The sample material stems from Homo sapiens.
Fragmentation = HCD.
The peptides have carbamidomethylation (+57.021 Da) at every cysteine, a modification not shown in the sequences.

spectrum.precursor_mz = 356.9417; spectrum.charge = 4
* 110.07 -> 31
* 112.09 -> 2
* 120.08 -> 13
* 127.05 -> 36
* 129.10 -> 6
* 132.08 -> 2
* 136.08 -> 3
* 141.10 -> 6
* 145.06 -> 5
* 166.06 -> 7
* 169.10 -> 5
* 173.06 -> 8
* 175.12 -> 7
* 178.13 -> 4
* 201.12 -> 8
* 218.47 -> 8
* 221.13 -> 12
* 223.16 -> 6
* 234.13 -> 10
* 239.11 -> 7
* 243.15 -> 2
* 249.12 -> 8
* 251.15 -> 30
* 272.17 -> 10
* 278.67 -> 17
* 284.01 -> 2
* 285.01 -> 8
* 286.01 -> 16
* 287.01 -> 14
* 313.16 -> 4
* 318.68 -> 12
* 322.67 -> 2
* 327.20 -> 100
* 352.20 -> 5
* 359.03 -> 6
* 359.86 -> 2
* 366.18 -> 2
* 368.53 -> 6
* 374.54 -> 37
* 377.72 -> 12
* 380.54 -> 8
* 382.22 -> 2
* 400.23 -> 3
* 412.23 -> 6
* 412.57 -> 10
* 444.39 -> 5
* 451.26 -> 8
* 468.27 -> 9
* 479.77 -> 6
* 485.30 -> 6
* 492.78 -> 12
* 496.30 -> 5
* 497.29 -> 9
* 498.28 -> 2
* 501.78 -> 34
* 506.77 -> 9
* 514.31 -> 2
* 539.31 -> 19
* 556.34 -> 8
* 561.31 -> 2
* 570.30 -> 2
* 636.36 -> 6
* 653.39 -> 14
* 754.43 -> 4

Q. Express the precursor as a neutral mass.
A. The value is 1423.738 Da, the product of (m/z − 1.00728) and 4.

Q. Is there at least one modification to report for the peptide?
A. The answer is no.

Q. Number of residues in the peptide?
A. 13 residues in total.

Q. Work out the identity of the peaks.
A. 175.12 is y1, 272.17 is y2, 485.30 is y4, 243.15 is y4(2+), 556.34 is y5, 278.67 is y5(2+), 653.39 is y6, 327.20 is y6(2+), 218.47 is y6(3+), 754.43 is y7, 377.72 is y7(2+), 451.26 is y8(2+), 501.78 is y9(2+), 570.30 is y10(2+), 380.54 is y10(3+), 173.06 is b2, 468.27 is y4-NH3, 539.31 is y5-NH3, 636.36 is y6-NH3, 318.68 is y6-NH3(2+), 492.78 is y9-H2O(2+), 561.31 is y10-H2O(2+), 145.06 is a2, 141.10 is internal PA-CO, 169.10 is internal PA, 221.13 is internal TF-CO, 223.16 is internal LH-CO, 239.11 is internal HT, 249.12 is internal TF, 251.15 is internal LH, 352.20 is internal LHT, 366.18 is internal DLH, 382.22 is internal PAGR, 110.07 is imm H, 112.09 is imm R-NH3, 120.08 is imm F

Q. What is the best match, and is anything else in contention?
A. {"GDLHTFTPAGRPR": "99%"}

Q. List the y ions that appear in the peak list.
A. y1, y2, y4, y5, y6, y7, y8, y9 and y10.